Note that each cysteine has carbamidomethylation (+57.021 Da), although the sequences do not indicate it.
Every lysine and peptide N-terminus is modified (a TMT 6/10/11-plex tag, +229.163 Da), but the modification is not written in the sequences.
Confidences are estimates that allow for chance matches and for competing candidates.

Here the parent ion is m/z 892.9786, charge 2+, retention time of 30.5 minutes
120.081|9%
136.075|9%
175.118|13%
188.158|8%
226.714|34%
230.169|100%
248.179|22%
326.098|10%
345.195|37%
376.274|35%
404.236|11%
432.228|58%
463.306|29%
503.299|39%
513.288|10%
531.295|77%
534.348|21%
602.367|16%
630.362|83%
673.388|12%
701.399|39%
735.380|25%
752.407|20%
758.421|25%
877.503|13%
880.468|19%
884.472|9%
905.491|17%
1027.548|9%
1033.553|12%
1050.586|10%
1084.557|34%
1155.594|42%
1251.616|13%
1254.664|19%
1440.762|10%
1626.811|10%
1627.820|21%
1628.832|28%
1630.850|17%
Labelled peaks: {"376.27": "y1 +K", "463.31": "y2 +S", "534.35": "y3 +A", "752.41": "y4 +W(diox)", "880.47": "y5 +Q", "1084.56": "y7 +GF", "1155.59": "y8 +A", "1254.66": "y9 +V", "1440.76": "y11 +SV", "345.20": "b1 +D", "432.23": "b2 +S", "531.30": "b3 +V", "630.36": "b4 +V", "701.40": "b5 +A", "758.42": "b6 +G", "905.49": "b7 +F", "1033.55": "b8 +Q", "1251.62": "b9 +W(diox)", "735.38": "y4-17", "513.29": "b3-18", "404.24": "a2", "503.30": "a3", "602.37": "a4", "877.50": "a7", "884.47": "parent-17(2+)", "120.08": "Imm-F", "230.17": "cleaved tag"}
Proposed peptides:
1) DSVVAGFQW(diox)ASK - 90%
Theoretical neutral mass: 1783.9510 Da
Cleavages seen: 11 of 11
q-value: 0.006
Observed mass: 1783.943 Da
Residues the ladder does not order: none

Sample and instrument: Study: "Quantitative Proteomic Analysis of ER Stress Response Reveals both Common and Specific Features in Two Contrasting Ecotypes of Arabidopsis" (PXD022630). Sample species: Arabidopsis thaliana. Experimental condition: material: whole seedlings. For digestion, trypsin was used. MS instrument: Q Exactive | fragmentation: HCD.